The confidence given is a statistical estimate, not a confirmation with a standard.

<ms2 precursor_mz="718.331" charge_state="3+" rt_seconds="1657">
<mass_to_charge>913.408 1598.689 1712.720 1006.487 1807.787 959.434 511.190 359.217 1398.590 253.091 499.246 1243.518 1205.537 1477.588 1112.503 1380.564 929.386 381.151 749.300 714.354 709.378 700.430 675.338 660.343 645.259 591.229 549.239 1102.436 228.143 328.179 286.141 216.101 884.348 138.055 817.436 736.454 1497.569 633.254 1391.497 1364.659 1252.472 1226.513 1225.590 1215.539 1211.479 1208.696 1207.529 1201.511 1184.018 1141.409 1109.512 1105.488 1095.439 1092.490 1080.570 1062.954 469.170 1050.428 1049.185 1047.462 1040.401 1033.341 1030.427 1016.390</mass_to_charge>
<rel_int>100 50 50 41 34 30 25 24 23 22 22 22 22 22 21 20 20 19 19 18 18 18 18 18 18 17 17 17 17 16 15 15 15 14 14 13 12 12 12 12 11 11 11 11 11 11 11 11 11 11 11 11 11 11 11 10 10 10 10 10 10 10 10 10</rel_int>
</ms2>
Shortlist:
* [Acetyl]-VSVINTVDTSHEDMIHDAQ - fairly confident
Calculated mass: 2151.9743 Da; Protein: Protein SEC13 homolog (SEC13, P55735); Position in protein: 2-20; Taxon: Homo sapiens; Neutral mass: 2151.971 Da
Peak annotations:
| m/z | ion |
|---|---|
| 913.408 | y16^2 |
| 1598.689 | y14 |
| 1712.720 | y15 |
| 1006.487 | y18^2 |
| 1807.787 | y16-H2O |
| 959.434 | b17-H2O^2 |
| 1398.590 | y12 |
| 1380.564 | y12-H2O |
| 749.300 | y13^2 |
| 328.179 | b3 |
| 1497.569 | y13 |
| 633.254 | y11-H2O^2 |
| 1095.439 | y9 |
| 469.170 | int. SHED |

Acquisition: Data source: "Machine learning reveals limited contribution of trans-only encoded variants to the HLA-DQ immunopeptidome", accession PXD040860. Species sampled: Homo sapiens. Conditions of this sample: run type: fraction series; strain: IHW09093; material: HLA-homozygous B lymphoblastoid cells; medium: RPMI with 15% fetal bovine serum and sodium pyruvate; extract: HLA-DQ-bound peptides (SPVL3 antibody affinity eluate); fraction: RP-HPLC fraction 22. Digestion: none; peptides measured without protease treatment. Spectrometer: TripleTOF 5600.